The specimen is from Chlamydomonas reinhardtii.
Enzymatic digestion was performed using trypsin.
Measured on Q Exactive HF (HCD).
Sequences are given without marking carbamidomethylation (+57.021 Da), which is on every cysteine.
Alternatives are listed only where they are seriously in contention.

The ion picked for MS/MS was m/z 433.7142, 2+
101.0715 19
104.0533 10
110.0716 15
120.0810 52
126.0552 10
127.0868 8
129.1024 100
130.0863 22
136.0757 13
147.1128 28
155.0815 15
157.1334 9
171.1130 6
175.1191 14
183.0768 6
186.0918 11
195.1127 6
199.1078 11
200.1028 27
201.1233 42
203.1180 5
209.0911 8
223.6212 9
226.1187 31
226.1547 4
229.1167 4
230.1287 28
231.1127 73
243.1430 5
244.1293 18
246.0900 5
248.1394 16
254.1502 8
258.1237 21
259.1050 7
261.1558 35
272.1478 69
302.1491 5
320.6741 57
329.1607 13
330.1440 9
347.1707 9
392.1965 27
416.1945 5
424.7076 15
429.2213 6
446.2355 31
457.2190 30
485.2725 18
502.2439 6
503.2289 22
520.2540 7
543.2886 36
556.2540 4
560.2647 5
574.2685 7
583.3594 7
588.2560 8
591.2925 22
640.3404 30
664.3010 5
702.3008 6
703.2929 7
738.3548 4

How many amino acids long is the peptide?
7 residues.

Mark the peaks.
101.0715 a1+, 104.0533 imm(M), 120.0810 imm(F), 129.1024 y1-H2O+, 130.0863 y1-NH3+, 147.1128 y1+, 243.1430 y2-H2O+, 244.1293 y2-NH3+, 248.1394 a2+, 258.1237 b2-H2O+, 259.1050 b2-NH3+, 261.1558 y2+, 329.1607 b3-H2O+, 330.1440 b3-NH3+, 347.1707 b3+, 392.1965 y3+, 424.7076 precursor-H2O++, 457.2190 b4-H2O+, 502.2439 y4-H2O+, 503.2289 y4-NH3+, 520.2540 y4+, 574.2685 y5-NH3+, 588.2560 b5-H2O+, 591.2925 y5+, 702.3008 b6-H2O+, 703.2929 b6-NH3+, 738.3548 y6+

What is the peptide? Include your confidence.
- QFAQMNK (confidence 99%)

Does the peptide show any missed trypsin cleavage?
There are none.

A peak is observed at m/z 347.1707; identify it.
The annotation at m/z 347.1707 is b3+, which stands for the first 3 residues (QFA), charge 1+.

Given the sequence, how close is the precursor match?
The m/z should be 433.7131 in theory, so the error is +2.6 ppm.

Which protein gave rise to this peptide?
Calcium-dependent protein kinase (CrCDPK1, A8IHF4), residues 306 to 312.